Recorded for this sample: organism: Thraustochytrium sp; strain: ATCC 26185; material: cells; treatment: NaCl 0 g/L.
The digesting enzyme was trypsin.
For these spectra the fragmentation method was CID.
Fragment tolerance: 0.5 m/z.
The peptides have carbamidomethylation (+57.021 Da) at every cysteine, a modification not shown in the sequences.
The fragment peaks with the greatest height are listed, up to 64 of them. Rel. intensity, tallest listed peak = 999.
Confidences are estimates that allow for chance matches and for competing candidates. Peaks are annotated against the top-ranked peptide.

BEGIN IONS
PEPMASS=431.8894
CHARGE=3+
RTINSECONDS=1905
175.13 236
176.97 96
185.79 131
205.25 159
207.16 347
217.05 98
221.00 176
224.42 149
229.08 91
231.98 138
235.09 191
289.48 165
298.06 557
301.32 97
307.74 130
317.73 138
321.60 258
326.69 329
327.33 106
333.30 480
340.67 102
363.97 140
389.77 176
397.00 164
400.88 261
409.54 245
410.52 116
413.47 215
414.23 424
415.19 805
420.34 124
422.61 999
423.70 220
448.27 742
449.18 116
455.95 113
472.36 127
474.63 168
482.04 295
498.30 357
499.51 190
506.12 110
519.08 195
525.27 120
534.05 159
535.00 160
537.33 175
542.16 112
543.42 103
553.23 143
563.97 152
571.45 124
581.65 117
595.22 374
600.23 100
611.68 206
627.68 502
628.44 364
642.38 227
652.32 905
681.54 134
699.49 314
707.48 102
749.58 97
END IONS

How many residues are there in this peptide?
The peptide has 11 residues.

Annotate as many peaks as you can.
m/z 333.30: y_2
m/z 448.27: y_3
m/z 595.22: y_4
m/z 652.32: y_5
m/z 326.69: y_5²⁺
m/z 534.05: y_9²⁺
m/z 642.38: b_6
m/z 699.49: b_7
m/z 449.18: y_3 13C

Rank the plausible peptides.
VKVEDAGFDWK
Chance of being right: 99%

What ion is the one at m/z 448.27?
The peak at m/z 448.27 is the ion y_3, which here means the last 3 residues (DWK), charge 1+.

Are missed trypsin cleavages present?
1 in total, after K2.

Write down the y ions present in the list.
y2, y3, y4, y5 and y9.

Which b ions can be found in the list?
b6 and b7.